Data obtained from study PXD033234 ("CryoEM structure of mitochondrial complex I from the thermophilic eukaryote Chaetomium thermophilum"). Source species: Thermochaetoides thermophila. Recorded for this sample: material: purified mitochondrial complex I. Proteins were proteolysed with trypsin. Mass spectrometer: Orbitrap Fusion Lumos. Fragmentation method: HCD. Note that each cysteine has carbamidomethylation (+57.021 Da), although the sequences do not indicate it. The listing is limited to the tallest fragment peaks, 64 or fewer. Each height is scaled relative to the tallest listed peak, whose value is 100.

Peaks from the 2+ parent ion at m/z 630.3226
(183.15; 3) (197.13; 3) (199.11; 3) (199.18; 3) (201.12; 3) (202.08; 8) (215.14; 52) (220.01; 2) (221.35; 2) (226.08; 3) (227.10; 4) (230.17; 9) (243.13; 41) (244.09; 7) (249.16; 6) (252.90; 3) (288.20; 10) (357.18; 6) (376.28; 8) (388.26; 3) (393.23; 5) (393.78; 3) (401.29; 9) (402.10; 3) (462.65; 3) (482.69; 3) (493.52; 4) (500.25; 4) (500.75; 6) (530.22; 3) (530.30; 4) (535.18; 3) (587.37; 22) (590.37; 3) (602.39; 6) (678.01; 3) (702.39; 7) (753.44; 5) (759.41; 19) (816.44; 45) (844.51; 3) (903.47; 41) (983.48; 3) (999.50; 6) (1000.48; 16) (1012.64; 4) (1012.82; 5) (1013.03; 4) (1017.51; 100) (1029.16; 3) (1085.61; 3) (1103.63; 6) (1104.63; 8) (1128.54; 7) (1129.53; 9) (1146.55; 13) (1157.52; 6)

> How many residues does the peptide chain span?
The peptide has 11 residues.

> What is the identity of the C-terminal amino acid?
Arginine, R.

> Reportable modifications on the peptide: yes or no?
None.

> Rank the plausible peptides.
LENSGGDWILR - very strong, 99%

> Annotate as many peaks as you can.
internal NS at 202.08 | a2 at 215.14 | internal EN-H2O at 226.08 | b2 at 243.13 | internal EN at 244.09 | y2 at 288.20 | b3 at 357.18 | y3 at 401.29 | y9-H2O^2 at 500.25 | y9-NH3^2 at 500.75 | y4 at 587.37 | y5 at 702.39 | y6 at 759.41 | y7 at 816.44 | y8 at 903.47 | y9-H2O at 999.50 | y9-NH3 at 1000.48 | y9 at 1017.51 | y10-H2O at 1128.54 | y10-NH3 at 1129.53 | y10 at 1146.55

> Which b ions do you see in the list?
b2 and b3.

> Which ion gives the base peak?
Identity of m/z 1017.51: y9 - the last 9 residues (NSGGDWILR), charge 1+.